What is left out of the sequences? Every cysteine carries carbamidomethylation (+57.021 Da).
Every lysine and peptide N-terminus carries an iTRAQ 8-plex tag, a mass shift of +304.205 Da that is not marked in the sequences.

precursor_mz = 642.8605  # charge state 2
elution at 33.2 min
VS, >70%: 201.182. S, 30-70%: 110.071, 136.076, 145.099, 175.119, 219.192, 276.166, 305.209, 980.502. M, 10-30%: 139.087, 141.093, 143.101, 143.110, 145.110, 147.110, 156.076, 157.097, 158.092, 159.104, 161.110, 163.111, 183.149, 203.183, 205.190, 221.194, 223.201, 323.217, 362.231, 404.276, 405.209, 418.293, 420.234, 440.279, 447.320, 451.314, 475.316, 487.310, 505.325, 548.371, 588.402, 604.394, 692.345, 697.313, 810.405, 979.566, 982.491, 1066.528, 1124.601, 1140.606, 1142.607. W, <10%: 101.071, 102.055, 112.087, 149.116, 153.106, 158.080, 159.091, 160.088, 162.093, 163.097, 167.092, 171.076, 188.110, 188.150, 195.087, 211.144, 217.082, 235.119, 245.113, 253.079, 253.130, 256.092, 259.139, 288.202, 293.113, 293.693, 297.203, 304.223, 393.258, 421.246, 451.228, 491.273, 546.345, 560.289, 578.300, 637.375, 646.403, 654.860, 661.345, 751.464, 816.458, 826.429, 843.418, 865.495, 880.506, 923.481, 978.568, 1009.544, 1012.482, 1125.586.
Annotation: 102.055 imm. E; 112.087 imm. R-NH3; 136.076 imm. Y; 158.092 y(1)-NH3; 175.119 y(1); 259.139 y(2)-NH3; 276.166 y(2); 362.231 b(1); 405.209 y(3); 447.320 a(2); 475.316 b(2); 588.402 b(3); 697.313 y(5); 751.464 b(4); 810.405 y(6); 880.506 b(5); 923.481 y(7); 1009.544 b(6)
Proposed peptide: GLIYEETR (very strong, 99%)
PTMs: only the fixed ones | Error: +2.8 ppm | Intensity explained: 22% | Precursor neutral mass: 1283.706 Da

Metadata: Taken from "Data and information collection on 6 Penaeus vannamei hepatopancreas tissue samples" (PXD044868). Sample source (organism): Penaeus vannamei. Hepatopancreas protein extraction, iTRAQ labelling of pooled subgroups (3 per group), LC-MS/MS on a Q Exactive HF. Recorded for this sample: material: hepatopancreas; treatment: white spot syndrome virus infection; time: 12 h post infection. Proteolysis: trypsin. Instrument used: Q Exactive HF.